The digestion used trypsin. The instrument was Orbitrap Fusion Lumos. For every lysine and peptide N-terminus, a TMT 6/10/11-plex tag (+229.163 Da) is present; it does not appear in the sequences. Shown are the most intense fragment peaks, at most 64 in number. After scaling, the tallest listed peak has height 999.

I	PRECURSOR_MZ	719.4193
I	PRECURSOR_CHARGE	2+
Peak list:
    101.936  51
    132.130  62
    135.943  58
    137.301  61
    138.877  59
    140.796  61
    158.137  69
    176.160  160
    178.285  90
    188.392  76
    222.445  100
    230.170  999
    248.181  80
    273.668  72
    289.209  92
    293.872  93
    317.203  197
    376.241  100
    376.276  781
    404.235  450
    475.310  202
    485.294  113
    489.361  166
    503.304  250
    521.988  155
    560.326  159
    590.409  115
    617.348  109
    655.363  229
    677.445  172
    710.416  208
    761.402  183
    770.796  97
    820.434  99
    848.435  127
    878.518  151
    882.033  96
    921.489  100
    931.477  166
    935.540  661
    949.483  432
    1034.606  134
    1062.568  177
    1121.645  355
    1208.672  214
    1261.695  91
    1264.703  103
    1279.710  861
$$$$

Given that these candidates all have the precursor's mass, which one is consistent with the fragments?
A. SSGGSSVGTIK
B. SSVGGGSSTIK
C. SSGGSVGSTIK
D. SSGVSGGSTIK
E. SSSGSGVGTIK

Answer: B
b and y ions matched in the spectrum: 10 for A, 17 for B, 12 for C, 14 for D and 10 for E.

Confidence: 99%
Peak labels: [(230.170, "intact tag"), (289.209, "a1"), (317.203, "b1"), (376.241, "a2"), (376.276, "y1"), (404.235, "b2"), (475.310, "a3"), (485.294, "b3-H2O"), (489.361, "y2"), (503.304, "b3"), (560.326, "b4"), (590.409, "y3"), (617.348, "b5"), (677.445, "y4"), (710.416, "prec-H2O++"), (761.402, "b7"), (820.434, "a8"), (848.435, "b8"), (878.518, "y7"), (921.489, "a9"), (931.477, "b9-H2O"), (935.540, "y8"), (949.483, "b9"), (1034.606, "y9"), (1062.568, "b10"), (1121.645, "y10")]